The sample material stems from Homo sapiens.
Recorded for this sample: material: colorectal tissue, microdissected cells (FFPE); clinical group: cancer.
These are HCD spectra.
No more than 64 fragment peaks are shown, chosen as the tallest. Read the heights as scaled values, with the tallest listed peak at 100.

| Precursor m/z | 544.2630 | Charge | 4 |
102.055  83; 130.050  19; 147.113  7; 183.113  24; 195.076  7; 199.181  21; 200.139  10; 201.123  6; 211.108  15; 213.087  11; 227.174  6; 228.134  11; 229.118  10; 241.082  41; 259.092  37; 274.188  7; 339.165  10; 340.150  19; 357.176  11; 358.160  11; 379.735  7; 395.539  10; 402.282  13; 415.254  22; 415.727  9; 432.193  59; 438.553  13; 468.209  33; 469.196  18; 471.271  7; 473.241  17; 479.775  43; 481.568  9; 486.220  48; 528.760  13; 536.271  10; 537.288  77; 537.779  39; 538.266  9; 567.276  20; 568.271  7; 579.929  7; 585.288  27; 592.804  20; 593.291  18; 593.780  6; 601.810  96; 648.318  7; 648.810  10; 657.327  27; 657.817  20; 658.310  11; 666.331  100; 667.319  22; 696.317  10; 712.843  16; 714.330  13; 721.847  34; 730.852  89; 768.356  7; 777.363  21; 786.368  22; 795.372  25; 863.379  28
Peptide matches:
  QVEEVEEEEDEAAREVRK	very strong, 99%
Modified residues: none; Elemental formula: C88H144N26O38; Calculated monoisotopic mass: 2173.0135 Da; Share of listed intensity explained: 71%; Bonds covered: 13 of 17; Protein: Tubulin--tyrosine ligase-like protein 12 (TTLL12, Q14166); Species: Homo sapiens
Fragment assignments: y_1 +K at 147.113, y_3 +VR at 402.282, y_6^2 +ARE at 379.735, y_7^2 +A at 415.254, y_8^2 +E at 479.775, y_9^2 +D at 537.288, y_10^2 +E at 601.810, y_11^2 +E at 666.331, y_12^2 +E at 730.852, y_13^2 +E at 795.372, b_2 +QV at 228.134, b_3 +E at 357.176, b_4 +E at 486.220, b_5 +V at 585.288, b_6 +E at 714.330, y_10-H2O^2 at 592.804, y_10-NH3^2 at 593.291, y_11-H2O^2 at 657.327, y_11-NH3^2 at 657.817, y_12-H2O^2 at 721.847, y_13-H2O^2 at 786.368, b_2-NH3 at 211.108, b_3-H2O at 339.165, b_3-NH3 at 340.150, b_4-H2O at 468.209, b_4-NH3 at 469.196, b_5-H2O at 567.276, b_6-H2O at 696.317, a_2 at 200.139, int VE-CO at 201.123, int VE at 229.118, int EE-H2O at 241.082, int EE at 259.092, int VEE at 358.160, imm(E) at 102.055